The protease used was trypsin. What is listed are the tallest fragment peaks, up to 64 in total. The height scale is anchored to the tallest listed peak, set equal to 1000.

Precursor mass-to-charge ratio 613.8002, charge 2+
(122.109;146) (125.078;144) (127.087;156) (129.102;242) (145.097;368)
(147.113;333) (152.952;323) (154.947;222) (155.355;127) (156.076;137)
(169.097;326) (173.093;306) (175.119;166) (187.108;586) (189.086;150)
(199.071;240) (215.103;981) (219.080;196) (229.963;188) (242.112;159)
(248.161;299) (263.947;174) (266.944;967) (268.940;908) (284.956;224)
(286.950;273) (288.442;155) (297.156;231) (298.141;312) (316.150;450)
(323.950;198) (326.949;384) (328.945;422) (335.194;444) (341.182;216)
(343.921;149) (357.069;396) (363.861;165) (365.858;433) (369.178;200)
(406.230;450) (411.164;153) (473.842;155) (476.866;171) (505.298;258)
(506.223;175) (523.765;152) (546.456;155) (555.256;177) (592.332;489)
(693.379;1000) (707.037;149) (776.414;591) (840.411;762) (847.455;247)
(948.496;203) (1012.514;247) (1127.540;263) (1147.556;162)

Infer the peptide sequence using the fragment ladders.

The precursor sits at m/z 613.8002 with charge 2+, so the neutral mass is 1225.586 Da.

y ions, from the C-terminus, starting at water plus a proton (19.018):
y1 147.113: +128.095 = K
y2 248.161: +101.048 = T
y3 335.194: +87.033 = S
y4 406.230: +71.036 = A
y5 505.298: +99.068 = V
y6 592.332: +87.034 = S
y7 693.379: +101.047 = T
y8 840.411: +147.032 = M(+15.99)
y? 1127.540: +287.129 = a gap (could be M + R, or T + W, in either order)
From the final y ion to the whole peptide (MH+): 99.05 = V

b-ion ladder, read starting at the N-terminus, from a single proton (1.007):
b2 215.103: +214.096 = a gap (could be D + V, in either order)
b3 316.150: +101.047 = T

The complement of y 1127.540 lies 115.04 from b 215.103: D
The complement of y 840.411 lies 71.04 from b 316.150: A

The spectrum is assigned to VDTAM(ox)TSVASTK, calculated mass 1225.586 Da.

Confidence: very strong
Assignments:
y1-H2O	129.102
y1	147.113
a2	187.108
b2	215.103
y2	248.161
b3-H2O	298.141
b3	316.150
y3	335.194
b4-H2O	369.178
y4	406.230
y5	505.298
y11-H2O++	555.256
y6	592.332
y7	693.379
y8-CH4SO	776.414
y8	840.411
y9-CH4SO	847.455
y10-CH4SO	948.496
y11	1127.540